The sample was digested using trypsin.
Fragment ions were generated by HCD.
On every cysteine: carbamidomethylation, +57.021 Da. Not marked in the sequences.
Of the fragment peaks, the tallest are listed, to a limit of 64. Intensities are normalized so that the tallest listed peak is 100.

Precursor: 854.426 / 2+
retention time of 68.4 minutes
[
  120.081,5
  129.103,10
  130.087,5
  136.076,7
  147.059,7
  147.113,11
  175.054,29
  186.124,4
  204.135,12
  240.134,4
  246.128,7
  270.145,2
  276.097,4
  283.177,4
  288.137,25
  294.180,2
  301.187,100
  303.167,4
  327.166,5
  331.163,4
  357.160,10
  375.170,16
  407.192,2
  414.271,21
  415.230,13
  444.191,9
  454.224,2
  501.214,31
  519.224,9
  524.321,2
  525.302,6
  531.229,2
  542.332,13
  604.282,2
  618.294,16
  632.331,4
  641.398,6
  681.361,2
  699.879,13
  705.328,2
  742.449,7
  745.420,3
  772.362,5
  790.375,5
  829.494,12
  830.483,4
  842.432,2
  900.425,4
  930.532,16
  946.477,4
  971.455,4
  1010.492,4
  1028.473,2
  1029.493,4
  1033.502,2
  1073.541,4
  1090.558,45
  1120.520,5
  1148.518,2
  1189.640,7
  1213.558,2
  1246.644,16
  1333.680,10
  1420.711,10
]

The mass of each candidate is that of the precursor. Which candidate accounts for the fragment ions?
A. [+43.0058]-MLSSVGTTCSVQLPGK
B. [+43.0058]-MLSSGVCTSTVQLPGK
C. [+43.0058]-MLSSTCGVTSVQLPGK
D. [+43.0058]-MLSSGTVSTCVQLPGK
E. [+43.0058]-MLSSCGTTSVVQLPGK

B: [+43.0058]-MLSSGVCTSTVQLPGK. b and y ion matches: 14 for A, 17 for B, 12 for C, 14 for D and 12 for E.

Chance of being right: 99%
Peaks accounted for:
147.11,y1
204.14,y2
301.19,y3
414.27,y4
542.33,y5
641.40,y6
742.45,y7
930.53,y9
1090.56,y10
1246.64,y12
1333.68,y13
1420.71,y14
175.05,b1
288.14,b2
375.17,b3
519.22,b5
618.29,b6
129.10,y1-H2O
130.09,y1-NH3
186.12,y2-H2O
283.18,y3-H2O
525.30,y5-NH3
357.16,b3-H2O
444.19,b4-H2O
501.21,b5-H2O
1148.52,b11-H2O
147.06,a1
331.16,internal-SSGV